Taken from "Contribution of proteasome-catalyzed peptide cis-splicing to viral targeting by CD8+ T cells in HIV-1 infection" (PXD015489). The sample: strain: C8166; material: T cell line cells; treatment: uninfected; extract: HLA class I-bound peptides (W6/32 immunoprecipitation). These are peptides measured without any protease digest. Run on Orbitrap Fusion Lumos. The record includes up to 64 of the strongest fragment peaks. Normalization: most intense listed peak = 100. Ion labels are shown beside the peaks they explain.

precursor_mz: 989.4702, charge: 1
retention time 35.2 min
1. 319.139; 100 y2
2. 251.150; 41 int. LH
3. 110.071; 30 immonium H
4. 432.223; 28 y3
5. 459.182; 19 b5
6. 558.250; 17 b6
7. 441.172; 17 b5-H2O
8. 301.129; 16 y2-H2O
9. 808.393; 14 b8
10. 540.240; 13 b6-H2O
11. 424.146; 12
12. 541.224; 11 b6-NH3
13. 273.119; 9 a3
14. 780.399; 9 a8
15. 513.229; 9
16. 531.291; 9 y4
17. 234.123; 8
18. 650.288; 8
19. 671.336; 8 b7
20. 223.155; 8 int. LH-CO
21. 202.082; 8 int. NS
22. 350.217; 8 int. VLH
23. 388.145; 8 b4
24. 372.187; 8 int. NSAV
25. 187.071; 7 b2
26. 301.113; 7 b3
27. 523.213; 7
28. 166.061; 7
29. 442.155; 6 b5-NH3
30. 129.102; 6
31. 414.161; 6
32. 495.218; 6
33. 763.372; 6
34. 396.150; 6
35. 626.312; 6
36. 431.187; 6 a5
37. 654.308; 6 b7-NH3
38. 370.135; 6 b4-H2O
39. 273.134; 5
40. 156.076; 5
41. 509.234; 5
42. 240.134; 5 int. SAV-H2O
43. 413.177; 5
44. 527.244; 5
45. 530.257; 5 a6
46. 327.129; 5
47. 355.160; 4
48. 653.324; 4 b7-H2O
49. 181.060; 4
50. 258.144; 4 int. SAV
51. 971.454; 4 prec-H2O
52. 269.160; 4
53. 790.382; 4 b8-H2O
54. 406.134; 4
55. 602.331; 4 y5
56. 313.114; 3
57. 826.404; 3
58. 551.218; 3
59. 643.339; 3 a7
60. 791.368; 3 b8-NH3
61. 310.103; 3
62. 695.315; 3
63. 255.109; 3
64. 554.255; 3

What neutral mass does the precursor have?
Computed: 988.463 Da. Method: (m/z − 1.00728) × 1.

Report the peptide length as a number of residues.
Length: 9 residues.

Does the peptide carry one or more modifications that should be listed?
None.

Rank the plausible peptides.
{"GENSAVLHY": 0.99}

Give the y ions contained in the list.
y2, y3, y4 and y5.

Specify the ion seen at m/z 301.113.
For m/z 301.113, the assignment is b3: the first 3 residues (GEN), charge 1+.

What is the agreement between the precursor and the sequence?
Using the theoretical m/z of 989.4687, one obtains an error of +1.5 ppm.